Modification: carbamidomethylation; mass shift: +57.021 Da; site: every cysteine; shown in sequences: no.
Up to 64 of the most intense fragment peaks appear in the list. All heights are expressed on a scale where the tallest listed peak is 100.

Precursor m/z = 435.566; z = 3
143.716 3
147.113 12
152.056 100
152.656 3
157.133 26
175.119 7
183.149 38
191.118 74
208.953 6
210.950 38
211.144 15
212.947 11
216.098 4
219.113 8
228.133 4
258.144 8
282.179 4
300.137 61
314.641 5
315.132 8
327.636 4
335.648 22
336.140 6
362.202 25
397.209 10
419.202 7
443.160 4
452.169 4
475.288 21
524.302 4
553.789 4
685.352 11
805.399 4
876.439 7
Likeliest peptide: AFPLADTNLSQK, probability 99%
Elemental formula: C58H93N15O19
Monoisotopic mass: 1303.6772 Da
Bonds covered: 6 of 11
Species: Caenorhabditis elegans
Residues whose order the peaks leave open: A1-F2, P3-L4, D6-N8, S10-Q11
Peak assignments: y1+ = 147.113; a2+ = 191.118; b2+ = 219.113; y2-NH3+ = 258.144; int(PLA) = 282.179; y3+ = 362.202; int(PLAD) = 397.209; y4+ = 475.288; y7+ = 805.399; y8+ = 876.439

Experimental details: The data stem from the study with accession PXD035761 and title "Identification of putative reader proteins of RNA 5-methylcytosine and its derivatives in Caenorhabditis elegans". Origin (species): Caenorhabditis elegans. Whole-worm lysate pulldown with biotinylated modified RNA baits; TCEP reduction, iodoacetamide alkylation, Lys-C/trypsin digestion, C18 desalting; nano RP-LC (50 cm EASY-Spray C18, 4 h gradient) on Q Exactive, DDA top-15 HCD; MaxQuant, iBAQ. Sample details: material: whole worm lysate, RNA bait pulldown; time: gravid adult; medium: NGM plates with E. coli HB101. Proteolysis: trypsin. Instrument = Q Exactive. Processing: isotope clusters collapsed and converted to charge 1; other peaks left as measured.